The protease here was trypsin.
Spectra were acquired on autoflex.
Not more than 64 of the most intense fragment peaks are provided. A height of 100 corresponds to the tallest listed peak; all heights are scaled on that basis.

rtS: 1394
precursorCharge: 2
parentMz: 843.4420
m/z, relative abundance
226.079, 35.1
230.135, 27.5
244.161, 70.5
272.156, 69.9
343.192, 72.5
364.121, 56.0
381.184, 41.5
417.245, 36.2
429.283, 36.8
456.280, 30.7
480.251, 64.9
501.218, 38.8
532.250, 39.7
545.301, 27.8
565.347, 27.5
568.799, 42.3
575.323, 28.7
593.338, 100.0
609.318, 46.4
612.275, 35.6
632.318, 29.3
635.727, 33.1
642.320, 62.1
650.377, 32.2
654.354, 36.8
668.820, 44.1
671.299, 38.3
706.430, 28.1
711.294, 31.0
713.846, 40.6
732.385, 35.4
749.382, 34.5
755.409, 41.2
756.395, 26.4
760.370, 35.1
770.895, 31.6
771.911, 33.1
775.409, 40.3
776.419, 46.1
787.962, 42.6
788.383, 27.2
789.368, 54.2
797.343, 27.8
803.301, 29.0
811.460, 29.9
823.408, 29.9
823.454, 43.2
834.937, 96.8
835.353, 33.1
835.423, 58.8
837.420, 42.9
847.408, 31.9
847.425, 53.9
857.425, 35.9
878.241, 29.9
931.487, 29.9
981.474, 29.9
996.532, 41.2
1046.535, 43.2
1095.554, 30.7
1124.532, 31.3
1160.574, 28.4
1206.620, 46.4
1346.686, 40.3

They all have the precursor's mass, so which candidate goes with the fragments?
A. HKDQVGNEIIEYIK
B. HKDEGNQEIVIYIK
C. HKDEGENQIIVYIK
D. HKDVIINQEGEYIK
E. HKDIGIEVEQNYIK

D, which is HKDVIINQEGEYIK. b and y ions matched in the spectrum: 3 for A, 3 for B, 3 for C, 8 for D and 3 for E.

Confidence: secure
Explained peaks:
343.192 internal KDV
381.184 b3
456.280 internal KDVI
480.251 b4
575.323 b5-18
593.338 b5
609.318 y5
632.318 b11(2+)
706.430 b6
713.846 b12(2+)
834.937 parent-17(2+)
931.487 b8-17
1206.620 y10